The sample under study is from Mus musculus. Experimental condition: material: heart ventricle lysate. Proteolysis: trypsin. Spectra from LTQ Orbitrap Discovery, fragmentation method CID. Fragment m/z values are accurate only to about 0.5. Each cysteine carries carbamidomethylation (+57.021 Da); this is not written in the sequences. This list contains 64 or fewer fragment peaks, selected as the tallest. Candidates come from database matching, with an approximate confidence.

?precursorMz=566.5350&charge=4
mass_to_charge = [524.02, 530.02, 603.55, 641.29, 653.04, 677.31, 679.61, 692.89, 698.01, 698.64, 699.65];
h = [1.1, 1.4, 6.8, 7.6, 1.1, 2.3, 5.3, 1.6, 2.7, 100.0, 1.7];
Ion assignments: 641.29: y15^3, 679.61: y16^3 +D, 698.64: y17^3 +G
Putative IDs:
1) GLGDIM[Oxidation]NNKVFYQHPNLMR (likely)
2) GLGDIMNNKVFYQHPNLM[Oxidation]R (long shot)
Precursor neutral mass: 2262.111 Da